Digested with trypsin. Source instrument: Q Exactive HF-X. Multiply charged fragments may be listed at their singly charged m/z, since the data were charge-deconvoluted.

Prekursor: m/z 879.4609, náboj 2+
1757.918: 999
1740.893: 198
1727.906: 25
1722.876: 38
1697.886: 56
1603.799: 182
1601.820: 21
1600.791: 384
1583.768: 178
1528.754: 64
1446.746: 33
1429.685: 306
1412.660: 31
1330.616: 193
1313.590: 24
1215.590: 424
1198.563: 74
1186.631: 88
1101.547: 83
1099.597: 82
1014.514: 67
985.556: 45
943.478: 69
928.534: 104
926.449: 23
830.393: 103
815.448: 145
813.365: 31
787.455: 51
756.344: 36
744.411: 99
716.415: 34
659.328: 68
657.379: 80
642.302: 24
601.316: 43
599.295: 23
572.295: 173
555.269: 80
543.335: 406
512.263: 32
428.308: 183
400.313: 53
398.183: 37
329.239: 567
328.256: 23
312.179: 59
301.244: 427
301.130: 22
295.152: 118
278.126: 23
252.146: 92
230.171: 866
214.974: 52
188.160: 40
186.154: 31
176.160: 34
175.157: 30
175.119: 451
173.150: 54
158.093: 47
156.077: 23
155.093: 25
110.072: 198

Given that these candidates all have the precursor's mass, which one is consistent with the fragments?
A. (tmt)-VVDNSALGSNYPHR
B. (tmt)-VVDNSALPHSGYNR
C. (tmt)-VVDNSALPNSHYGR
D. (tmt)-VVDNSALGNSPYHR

The answer is D, (tmt)-VVDNSALGNSPYHR.

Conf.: high
Peak annotations:
- immonium H, 110.072
- y1-17, 158.093
- y1, 175.119
- intact tag, 230.171
- y2-17, 295.152
- int. YH, 301.130
- a1, 301.244
- y2, 312.179
- b1, 329.239
- int. PYH, 398.183
- a2, 400.313
- b2, 428.308
- b3, 543.335
- y4-17, 555.269
- y4, 572.295
- y11-18^2, 599.295
- y5-17, 642.302
- b4, 657.379
- y5, 659.328
- a5, 716.415
- b5, 744.411
- y6-17, 756.344
- a6, 787.455
- y7-17, 813.365
- b6, 815.448
- y7, 830.393
- y8-17, 926.449
- b7, 928.534
- y8, 943.478
- b8, 985.556
- y9, 1014.514
- b9, 1099.597
- y10, 1101.547
- b10, 1186.631
- y11-17, 1198.563
- y11, 1215.590
- y12-17, 1313.590
- y12, 1330.616
- y13-17, 1412.660
- y13, 1429.685
- b12, 1446.746
- p, 1757.918